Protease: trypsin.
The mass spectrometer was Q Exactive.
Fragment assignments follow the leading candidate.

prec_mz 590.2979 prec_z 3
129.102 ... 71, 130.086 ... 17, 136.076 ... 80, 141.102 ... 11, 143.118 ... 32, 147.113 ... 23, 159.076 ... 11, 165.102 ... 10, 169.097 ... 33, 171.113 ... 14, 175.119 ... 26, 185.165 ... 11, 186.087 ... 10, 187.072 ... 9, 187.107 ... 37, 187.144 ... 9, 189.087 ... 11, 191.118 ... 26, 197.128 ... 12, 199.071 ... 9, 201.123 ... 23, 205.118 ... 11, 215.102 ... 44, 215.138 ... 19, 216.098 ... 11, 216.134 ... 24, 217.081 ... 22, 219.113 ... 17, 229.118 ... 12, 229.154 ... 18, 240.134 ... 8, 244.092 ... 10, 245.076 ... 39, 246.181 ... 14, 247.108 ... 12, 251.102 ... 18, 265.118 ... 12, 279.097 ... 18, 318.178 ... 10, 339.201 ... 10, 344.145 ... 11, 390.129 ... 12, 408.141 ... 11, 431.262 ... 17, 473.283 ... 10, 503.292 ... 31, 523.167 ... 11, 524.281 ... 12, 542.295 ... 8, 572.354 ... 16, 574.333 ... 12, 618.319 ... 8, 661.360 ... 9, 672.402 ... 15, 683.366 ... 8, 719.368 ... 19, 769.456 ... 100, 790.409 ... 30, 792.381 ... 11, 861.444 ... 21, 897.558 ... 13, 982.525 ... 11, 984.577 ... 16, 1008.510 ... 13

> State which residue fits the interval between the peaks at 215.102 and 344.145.
The gap is 129.043, which matches glutamate (E), residue mass 129.043.

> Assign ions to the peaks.
147.11 [y1 +K], 246.18 [y2 +V], 431.26 [y4 +GQ], 216.13 [y4^2], 672.40 [y6 +LQ], 769.46 [y7 +P], 897.56 [y8 +K], 984.58 [y9 +S], 574.33 [y10^2 +Y], 215.10 [b2 +VD], 344.15 [b3 +E], 129.10 [y1-H2O], 130.09 [y1-NH3], 229.15 [y2-NH3], 542.30 [y5-NH3], 187.11 [a2], 339.20 [int(PLQ)], 390.13 [int(DEY-H2O)], 408.14 [int(DEY)], 523.17 [int(DEYD)], 524.28 [int(PLQGQ)], 136.08 [Imm-Y]

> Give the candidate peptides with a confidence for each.
VDEYDYSKPLQGQVK
Probability: 0.99
Could also be: none

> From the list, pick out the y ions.
y1, y2, y4, y6, y7, y8, y9 and y10.

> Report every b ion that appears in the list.
b2 and b3.

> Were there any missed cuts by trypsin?
The peptide contains none.